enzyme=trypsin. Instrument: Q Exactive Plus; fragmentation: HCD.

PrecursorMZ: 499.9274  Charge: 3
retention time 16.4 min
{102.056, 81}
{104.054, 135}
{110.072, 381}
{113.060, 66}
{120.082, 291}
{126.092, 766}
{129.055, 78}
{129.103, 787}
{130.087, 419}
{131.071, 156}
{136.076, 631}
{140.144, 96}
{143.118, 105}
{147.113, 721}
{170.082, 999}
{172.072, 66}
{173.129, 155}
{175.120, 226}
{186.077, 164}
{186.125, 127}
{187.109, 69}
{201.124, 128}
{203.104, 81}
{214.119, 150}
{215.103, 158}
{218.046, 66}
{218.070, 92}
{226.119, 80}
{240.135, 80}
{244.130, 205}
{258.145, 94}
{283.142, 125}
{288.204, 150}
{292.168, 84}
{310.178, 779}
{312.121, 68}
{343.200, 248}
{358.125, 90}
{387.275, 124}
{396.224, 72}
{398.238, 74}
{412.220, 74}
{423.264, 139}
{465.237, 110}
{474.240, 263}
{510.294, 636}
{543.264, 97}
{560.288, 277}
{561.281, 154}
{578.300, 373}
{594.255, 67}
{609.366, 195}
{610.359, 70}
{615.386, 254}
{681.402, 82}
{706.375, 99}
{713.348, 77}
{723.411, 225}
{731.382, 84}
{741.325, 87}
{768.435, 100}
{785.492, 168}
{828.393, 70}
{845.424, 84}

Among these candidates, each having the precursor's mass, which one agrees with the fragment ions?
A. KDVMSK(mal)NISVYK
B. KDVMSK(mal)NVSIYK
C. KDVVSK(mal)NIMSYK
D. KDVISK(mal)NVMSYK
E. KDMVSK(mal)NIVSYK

Choose B, KDVMSK(mal)NVSIYK. Per candidate, the matched b and y ions number 9 for A, 11 for B, 5 for C, 5 for D and 7 for E.

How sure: 0.99
Matched peaks:
104.054 immonium M
129.103 y1-H2O
130.087 y1-NH3
136.076 immonium Y
147.113 y1
173.129 SI-CO internal
186.125 NV-CO internal
187.109 VS internal
201.124 SI internal
214.119 NV internal
215.103 DV internal
226.119 b2-H2O
244.130 b2
292.168 y2-H2O
310.178 y2
343.200 b3
423.264 y3
474.240 b4
510.294 y4
543.264 b5-H2O
561.281 b5
578.300 y9(2+)
609.366 y5
610.359 y5 isotope
706.375 y6-NH3
723.411 y6